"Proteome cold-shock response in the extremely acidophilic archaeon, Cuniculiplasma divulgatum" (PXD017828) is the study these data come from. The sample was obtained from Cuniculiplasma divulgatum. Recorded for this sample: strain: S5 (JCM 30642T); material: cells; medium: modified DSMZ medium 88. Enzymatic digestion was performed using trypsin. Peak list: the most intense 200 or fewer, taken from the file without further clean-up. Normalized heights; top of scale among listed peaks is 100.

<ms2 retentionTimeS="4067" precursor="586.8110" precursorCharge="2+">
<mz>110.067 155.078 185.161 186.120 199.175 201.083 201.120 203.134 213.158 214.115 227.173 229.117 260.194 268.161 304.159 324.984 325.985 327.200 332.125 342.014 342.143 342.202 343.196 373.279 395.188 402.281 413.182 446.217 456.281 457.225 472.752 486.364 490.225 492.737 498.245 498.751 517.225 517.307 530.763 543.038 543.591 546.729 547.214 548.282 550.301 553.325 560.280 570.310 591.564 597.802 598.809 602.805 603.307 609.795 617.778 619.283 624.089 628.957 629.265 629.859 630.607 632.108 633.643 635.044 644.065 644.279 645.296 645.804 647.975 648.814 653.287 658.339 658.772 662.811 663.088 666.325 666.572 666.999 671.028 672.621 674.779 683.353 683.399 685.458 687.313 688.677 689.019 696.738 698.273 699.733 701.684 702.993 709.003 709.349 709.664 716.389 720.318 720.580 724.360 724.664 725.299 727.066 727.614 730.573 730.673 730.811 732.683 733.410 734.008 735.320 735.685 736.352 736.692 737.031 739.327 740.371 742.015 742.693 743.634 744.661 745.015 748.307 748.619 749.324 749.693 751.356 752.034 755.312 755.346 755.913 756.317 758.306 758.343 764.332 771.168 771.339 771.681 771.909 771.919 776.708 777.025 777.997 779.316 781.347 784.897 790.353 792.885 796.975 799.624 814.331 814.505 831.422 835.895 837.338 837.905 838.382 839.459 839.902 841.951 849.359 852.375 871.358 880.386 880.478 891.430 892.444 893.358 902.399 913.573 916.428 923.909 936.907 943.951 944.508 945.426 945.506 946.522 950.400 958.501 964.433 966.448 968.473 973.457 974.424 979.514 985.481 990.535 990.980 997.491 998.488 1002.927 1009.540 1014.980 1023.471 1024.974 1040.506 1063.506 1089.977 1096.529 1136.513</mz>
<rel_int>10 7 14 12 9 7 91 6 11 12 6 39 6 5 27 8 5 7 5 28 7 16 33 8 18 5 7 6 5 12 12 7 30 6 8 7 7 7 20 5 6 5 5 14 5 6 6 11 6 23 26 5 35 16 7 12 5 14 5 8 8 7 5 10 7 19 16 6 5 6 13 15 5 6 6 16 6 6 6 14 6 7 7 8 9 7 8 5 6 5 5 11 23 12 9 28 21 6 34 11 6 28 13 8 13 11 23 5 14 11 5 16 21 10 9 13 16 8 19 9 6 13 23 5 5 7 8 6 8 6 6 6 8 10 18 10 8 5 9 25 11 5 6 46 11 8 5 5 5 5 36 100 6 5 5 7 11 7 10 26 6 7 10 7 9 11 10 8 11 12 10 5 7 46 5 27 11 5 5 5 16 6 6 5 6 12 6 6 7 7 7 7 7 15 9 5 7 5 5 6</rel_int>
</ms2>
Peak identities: 304.159 (y2), 490.225 (y4), 603.307 (y5), 716.389 (y6), 831.422 (y7), 944.508 (y8), 472.752 (y8^2), 229.117 (b2), 342.202 (b3), 457.225 (b4), 570.310 (b5), 683.399 (b6), 998.488 (b9), 201.120 (a2), 945.506 (y8+i)
Peptide call: DIIDLIADER
ID confidence: 99%
Chemical formula: C50H85N13O19; Mass error: -0.9 ppm; Observed mass: 1171.607 Da; Residues the ladder does not order: D1-I2, A7-D8